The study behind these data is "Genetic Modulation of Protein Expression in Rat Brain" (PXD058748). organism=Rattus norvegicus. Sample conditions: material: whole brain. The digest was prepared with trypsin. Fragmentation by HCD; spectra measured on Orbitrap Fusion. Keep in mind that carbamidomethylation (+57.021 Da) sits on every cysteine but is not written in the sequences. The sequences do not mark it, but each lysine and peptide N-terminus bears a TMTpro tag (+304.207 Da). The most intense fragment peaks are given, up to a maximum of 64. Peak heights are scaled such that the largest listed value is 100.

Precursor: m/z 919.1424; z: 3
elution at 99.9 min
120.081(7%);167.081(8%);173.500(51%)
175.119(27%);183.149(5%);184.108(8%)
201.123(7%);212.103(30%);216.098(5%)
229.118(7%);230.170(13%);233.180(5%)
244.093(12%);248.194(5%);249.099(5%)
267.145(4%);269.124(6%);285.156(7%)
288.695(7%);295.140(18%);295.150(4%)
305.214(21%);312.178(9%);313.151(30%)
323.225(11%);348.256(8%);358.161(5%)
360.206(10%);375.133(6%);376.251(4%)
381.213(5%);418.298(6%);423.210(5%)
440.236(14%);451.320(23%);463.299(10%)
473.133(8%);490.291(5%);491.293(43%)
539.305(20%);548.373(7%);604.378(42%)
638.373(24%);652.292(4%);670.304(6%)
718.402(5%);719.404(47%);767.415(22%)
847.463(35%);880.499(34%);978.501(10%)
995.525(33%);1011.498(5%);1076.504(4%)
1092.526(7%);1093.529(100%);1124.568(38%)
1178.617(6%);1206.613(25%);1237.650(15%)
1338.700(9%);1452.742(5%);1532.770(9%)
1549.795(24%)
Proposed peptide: WLDQMDIPNTLEDLEVVQHR (high)
PTMs: only the fixed ones
Formula: C115[13C]7H192N30[15N]2O38S
Monoisotopic mass: 2754.3972 Da
Error: +3.0 ppm
Matched intensity: 77%
Cleavages seen: 19 of 19
Measured neutral mass: 2754.405 Da
Annotation: 175.119: y1 | 184.108: int PN-CO | 201.123: int LD-CO | 212.103: int PN | 216.098: int NT | 229.118: int LD | 244.093: int DQ | 295.140: int PNT-H2O | 295.150: y2-NH3 | 305.214: tag ion | 312.178: y2 | 313.151: int PNT | 358.161: int LED | 375.133: int DQM | 423.210: y3-NH3 | 440.236: y3 | 463.299: a1 | 491.293: b1 | 539.305: y4 | 604.378: b2 | 638.373: y5 | 670.304: int PNTLED | 719.404: b3 | 767.415: y6 | 847.463: b4 | 880.499: y7 | 978.501: b5 | 995.525: y8 | 1093.529: b6 | 1124.568: y9 | 1178.617: a7 | 1206.613: b7 | 1237.650: y10 | 1338.700: y11 | 1452.742: y12 | 1532.770: y13-NH3 | 1549.795: y13